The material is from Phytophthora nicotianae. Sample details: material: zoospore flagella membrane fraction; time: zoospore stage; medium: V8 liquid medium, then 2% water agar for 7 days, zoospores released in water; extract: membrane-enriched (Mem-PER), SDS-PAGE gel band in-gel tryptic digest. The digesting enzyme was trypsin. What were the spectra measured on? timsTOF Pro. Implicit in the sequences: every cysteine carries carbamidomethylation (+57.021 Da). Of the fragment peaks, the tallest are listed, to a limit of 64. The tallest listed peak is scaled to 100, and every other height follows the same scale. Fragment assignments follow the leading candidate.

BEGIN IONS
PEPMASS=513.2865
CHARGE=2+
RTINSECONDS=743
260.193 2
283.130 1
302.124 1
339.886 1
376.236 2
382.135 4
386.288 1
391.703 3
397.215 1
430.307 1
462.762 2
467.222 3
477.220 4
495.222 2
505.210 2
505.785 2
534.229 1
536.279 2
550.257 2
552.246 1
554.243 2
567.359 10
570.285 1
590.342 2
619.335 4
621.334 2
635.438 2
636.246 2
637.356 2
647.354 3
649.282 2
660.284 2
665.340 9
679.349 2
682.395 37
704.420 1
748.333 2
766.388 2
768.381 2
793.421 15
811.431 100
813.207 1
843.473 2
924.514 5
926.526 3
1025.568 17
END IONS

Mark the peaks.
260.193 -> y2, 382.135 -> EN[+0.9840]H internal, 397.215 -> y7-H2O²⁺, 430.307 -> y4, 462.762 -> y8²⁺, 495.222 -> IEN[+0.9840]H internal, 567.359 -> y5, 682.395 -> y6, 766.388 -> b7, 793.421 -> y7-H2O, 811.431 -> y7, 924.514 -> y8, 1025.568 -> precursor

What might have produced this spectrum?
TIEN[+0.9840]HLGIK
How sure: firm, 99%